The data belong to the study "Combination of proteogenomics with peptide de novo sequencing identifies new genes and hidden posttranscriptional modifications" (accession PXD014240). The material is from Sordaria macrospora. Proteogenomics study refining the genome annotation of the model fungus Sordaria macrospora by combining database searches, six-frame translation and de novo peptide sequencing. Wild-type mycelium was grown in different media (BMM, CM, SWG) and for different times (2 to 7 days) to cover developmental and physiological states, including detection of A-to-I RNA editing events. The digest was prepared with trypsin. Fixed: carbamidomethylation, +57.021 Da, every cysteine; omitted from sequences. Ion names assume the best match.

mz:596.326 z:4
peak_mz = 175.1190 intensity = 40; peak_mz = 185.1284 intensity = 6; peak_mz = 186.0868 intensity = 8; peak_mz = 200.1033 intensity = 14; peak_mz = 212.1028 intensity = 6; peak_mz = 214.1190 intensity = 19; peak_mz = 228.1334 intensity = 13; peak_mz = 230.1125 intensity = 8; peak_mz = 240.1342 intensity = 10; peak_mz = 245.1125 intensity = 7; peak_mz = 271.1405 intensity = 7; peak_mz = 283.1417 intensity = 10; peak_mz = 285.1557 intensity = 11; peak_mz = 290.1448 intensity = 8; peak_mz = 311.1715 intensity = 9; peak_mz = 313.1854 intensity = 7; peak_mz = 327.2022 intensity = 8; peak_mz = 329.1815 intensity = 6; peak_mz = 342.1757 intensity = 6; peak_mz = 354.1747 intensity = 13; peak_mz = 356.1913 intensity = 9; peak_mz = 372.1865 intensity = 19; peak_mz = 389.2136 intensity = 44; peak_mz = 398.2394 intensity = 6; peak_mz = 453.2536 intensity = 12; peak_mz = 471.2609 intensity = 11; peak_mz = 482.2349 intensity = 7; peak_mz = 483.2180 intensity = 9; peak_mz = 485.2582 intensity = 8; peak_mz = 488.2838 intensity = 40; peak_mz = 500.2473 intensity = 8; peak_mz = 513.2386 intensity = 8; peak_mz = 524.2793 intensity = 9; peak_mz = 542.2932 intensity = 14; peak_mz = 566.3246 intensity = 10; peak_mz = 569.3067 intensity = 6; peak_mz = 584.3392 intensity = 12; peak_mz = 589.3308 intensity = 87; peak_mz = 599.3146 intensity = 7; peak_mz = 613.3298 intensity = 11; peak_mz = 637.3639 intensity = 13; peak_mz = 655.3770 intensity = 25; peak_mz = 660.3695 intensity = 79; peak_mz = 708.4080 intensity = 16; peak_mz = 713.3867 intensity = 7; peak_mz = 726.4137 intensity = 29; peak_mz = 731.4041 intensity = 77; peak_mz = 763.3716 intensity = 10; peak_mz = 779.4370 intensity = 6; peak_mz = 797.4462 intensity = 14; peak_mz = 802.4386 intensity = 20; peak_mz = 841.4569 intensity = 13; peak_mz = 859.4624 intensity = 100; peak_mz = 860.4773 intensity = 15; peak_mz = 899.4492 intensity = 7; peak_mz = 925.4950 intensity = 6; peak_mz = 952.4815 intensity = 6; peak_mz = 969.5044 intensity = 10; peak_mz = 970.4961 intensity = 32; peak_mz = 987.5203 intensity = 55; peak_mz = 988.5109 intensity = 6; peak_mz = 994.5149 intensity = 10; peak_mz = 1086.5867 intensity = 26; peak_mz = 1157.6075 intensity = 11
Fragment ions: y1+ at 175.1190 | y2+ at 290.1448 | y3+ at 389.2136 | y4+ at 488.2838 | y5+ at 589.3308 | y6+ at 660.3695 | y7+ at 731.4041 | y8+ at 802.4386 | y9+ at 859.4624 | y10+ at 987.5203 | y11+ at 1086.5867 | b3+ at 329.1815 | b5+ at 471.2609 | b6+ at 584.3392 | b7+ at 655.3770 | b8+ at 726.4137 | b9+ at 797.4462 | b12++ at 542.2932 | b14++ at 613.3298 | y3-NH3+ at 372.1865 | y7-H2O+ at 713.3867 | y9-H2O+ at 841.4569 | y10-H2O+ at 969.5044 | y10-NH3+ at 970.4961 | y10-H2O++ at 485.2582 | b2-H2O+ at 240.1342 | b3-H2O+ at 311.1715 | b6-H2O+ at 566.3246 | b7-H2O+ at 637.3639 | b8-H2O+ at 708.4080 | b9-H2O+ at 779.4370 | int AL at 185.1284 | int QG at 186.0868 | int AQ at 200.1033 | int SAA-H2O at 212.1028 | int AAA at 214.1190 | int VQ at 228.1334 | int SAA at 230.1125 | int AAQ at 271.1405 | int VQG at 285.1557 | int AAAV at 313.1854 | int AAAL at 327.2022 | int AAAQ at 342.1757 | int AVQG at 356.1913
Sequence: EKAAALAAAQSAAAAVQGAAATVVDR
Probability correct: 0.99
Chemical formula: C100H172N32O35
Calculated mass: 2381.2663 Da
Share of listed intensity explained: 85%
Backbone bonds with an ion: 19 of 25
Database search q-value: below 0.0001
Taxon: Sordaria macrospora